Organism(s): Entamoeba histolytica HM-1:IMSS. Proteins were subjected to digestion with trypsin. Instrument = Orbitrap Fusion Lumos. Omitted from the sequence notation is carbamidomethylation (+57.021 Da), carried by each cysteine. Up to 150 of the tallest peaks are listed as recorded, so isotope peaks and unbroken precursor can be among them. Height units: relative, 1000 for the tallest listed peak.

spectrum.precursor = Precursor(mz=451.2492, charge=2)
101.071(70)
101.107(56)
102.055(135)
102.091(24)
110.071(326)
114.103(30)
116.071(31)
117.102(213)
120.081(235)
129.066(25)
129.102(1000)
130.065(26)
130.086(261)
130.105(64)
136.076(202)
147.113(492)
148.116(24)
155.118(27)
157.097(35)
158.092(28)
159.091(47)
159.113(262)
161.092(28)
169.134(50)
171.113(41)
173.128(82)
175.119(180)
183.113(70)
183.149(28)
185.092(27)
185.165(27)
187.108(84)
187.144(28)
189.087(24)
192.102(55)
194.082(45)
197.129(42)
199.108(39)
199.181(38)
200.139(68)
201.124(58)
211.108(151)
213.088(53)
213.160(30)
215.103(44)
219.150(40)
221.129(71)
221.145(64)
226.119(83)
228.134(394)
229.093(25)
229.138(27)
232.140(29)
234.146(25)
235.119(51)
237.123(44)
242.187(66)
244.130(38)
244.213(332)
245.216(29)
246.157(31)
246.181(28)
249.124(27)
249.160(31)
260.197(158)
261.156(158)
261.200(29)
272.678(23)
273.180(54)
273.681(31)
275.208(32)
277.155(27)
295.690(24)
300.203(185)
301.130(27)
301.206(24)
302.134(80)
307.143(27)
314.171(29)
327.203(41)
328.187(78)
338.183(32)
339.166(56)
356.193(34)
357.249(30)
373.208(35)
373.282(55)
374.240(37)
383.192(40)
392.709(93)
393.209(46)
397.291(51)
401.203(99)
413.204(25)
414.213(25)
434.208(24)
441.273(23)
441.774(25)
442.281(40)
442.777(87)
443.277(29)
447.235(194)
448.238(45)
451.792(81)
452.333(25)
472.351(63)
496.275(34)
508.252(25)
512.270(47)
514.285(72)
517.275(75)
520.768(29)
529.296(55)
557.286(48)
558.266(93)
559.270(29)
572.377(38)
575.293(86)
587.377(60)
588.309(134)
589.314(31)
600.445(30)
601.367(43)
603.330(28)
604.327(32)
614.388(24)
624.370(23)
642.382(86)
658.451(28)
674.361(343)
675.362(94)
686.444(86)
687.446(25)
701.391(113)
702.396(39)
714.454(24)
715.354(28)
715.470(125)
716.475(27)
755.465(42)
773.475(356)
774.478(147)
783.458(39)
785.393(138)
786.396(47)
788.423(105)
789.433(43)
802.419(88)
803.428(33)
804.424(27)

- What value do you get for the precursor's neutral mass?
  900.484 Da, where the mass equals 2 times (m/z − 1.00728).

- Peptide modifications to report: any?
  The answer is no.

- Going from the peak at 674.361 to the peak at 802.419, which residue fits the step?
  The interval measures 128.058 and matches glutamine (Q), residue mass 128.059.

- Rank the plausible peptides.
  VQVQWNK
Est. probability: 99%

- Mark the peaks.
  101.07	Imm-Q
101.11	Imm-K
129.10	y1-18
130.09	y1-17
130.11	y1-18 M+1
147.11	y1
148.12	y1 M+1
159.09	Imm-W
200.14	a2
211.11	b2-17
228.13	b2
229.14	b2 M+1
244.13	y2-17
261.16	y2
327.20	b3
356.19	internal QVQ
414.21	internal VQW
447.24	y3
448.24	y3 M+1
557.29	y4-18
558.27	y4-17
559.27	y4-17 M+1
575.29	y4
674.36	y5
675.36	y5 M+1
785.39	y6-17
786.40	y6-17 M+1
802.42	y6
803.43	y6 M+1

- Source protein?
  NF-X1-type domain-containing protein (EHI_169070, C4M236), residues 526 to 532; the same sequence is also encoded elsewhere (other genes: 1).

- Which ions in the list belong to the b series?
  b2 and b3.